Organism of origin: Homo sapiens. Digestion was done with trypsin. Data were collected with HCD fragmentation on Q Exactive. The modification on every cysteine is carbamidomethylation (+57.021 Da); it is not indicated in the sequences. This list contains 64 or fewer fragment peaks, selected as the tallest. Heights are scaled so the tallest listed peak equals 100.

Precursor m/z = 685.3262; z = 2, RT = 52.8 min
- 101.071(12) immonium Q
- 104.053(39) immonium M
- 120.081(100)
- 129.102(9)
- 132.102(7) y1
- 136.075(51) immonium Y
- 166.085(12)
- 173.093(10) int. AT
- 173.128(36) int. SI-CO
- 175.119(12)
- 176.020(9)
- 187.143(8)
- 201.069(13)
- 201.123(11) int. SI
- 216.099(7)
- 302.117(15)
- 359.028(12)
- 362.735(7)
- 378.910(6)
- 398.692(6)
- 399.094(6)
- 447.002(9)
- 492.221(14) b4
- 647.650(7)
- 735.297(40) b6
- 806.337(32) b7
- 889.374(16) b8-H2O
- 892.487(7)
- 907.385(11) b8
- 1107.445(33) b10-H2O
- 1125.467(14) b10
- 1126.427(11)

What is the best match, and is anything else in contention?
- YRGDQDATMSIL	99%

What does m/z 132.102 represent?
The annotation at m/z 132.102 is y1, which stands for the last residue (L), charge 1+.

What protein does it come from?
Complement C3 (C3, P01024), residues 1392 to 1403.